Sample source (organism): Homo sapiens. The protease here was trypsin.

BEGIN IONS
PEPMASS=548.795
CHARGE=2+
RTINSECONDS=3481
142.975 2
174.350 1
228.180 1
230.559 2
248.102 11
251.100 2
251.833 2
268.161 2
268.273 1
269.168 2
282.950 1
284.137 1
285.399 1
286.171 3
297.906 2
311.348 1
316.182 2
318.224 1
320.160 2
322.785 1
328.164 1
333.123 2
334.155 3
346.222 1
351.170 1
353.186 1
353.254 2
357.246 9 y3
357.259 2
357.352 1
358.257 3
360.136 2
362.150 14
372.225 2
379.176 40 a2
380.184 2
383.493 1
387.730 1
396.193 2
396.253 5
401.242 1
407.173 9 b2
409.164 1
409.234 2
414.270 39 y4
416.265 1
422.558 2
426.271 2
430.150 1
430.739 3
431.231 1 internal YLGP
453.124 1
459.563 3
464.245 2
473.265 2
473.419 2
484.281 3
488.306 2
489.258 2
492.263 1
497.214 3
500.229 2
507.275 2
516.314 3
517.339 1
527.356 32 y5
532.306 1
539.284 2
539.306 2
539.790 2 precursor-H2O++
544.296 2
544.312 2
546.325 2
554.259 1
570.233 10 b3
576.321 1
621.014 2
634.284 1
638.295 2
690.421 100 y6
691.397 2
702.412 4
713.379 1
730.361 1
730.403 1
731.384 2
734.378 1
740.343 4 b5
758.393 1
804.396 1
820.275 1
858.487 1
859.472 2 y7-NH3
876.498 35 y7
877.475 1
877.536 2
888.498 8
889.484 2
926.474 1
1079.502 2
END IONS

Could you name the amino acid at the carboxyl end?
K = lysine.

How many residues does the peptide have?
Residues: 8.

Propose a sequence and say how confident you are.
(+57.02)-YWYLGPLK
Estimated confidence: 90%

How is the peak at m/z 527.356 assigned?
m/z 527.356 is y5: the last 5 residues (LGPLK), charge 1+.

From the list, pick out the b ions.
b2, b3 and b5.

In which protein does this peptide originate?
Acylglycerol kinase, mitochondrial (AGK, Q53H12), residues 224 to 231.

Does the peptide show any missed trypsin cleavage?
No.